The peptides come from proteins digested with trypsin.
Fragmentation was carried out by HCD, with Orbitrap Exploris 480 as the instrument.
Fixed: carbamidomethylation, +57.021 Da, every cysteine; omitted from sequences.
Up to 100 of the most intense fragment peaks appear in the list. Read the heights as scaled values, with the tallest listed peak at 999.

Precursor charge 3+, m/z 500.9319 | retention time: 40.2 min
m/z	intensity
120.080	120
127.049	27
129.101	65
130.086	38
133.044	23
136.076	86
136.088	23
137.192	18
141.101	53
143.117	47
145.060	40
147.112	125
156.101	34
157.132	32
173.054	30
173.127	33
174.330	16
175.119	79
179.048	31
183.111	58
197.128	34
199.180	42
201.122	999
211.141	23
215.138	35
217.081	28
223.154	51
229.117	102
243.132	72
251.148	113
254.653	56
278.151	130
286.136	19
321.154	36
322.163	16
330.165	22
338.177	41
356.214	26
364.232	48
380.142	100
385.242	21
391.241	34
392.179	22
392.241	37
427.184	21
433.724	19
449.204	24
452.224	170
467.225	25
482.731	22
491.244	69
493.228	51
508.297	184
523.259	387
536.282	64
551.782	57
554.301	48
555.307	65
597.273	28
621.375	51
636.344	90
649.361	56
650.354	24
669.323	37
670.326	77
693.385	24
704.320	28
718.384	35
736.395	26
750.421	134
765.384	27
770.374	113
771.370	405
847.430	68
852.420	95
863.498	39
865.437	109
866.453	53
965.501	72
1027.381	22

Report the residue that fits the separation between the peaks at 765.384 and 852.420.
The step is 87.036; serine (S) has residue mass 87.032 and matches it.

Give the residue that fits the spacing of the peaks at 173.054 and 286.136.
Here the gap is 113.082, a match for leucine or isoleucine (L/I) with its residue mass of 113.084.

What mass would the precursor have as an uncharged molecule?
Applying (m/z − 1.00728) × 3 yields 1499.774 Da.

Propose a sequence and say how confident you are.
DGLLHISEIANYR
Confidence: 99%

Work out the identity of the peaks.
175.119 is y1, 338.177 is y2, 452.224 is y3, 523.259 is y4, 636.344 is y5, 765.384 is y6, 852.420 is y7, 965.501 is y8, 551.782 is y9++, 693.385 is y12++, 173.054 is b2, 286.136 is b3, 536.282 is b5, 649.361 is b6, 736.395 is b7, 865.437 is b8, 321.154 is y2-NH3, 718.384 is b7-H2O, 847.430 is b8-H2O, 145.060 is a2, 330.165 is ISE internal, 364.232 is LLH internal, 467.225 is HISE internal, 136.076 is Imm-Y

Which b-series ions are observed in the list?
b2, b3, b5, b6, b7 and b8.

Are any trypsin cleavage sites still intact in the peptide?
It has none.

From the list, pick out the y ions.
y1, y2, y3, y4, y5, y6, y7, y8, y9 and y12.